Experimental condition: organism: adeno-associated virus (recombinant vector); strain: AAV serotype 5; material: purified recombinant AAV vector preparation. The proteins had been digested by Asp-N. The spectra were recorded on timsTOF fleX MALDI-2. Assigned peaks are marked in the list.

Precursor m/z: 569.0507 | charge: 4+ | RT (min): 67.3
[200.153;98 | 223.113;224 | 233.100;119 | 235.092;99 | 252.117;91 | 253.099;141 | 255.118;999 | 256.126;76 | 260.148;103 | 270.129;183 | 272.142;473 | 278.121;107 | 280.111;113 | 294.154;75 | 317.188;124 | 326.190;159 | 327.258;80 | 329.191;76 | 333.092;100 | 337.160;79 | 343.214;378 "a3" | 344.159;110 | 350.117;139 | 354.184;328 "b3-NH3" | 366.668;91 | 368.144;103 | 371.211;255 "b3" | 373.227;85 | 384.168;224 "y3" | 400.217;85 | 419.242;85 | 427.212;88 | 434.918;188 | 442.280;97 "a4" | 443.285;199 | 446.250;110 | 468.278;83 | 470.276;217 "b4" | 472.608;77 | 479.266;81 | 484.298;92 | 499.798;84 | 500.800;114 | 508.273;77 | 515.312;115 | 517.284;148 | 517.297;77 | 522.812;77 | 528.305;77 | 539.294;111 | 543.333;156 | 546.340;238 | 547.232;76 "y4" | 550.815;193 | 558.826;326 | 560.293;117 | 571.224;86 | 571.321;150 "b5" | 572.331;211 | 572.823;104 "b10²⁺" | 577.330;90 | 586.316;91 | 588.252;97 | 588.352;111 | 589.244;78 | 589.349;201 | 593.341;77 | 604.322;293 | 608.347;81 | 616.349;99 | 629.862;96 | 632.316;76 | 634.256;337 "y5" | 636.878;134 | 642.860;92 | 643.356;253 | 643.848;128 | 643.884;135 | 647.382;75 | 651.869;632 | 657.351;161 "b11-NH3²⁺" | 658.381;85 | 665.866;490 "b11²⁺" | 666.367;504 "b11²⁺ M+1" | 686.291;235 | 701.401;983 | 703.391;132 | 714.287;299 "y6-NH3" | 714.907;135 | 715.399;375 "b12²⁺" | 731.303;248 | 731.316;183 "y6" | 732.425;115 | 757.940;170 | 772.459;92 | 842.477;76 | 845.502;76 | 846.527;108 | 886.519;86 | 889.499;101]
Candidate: DRVVTKSTRTWVLPSYNNH (almost certain, 99%)
Modified residues: none; Monoisotopic mass: 2272.1713 Da; Intensity explained: 25%; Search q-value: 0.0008; Peptide ends: one end was not made by the enzyme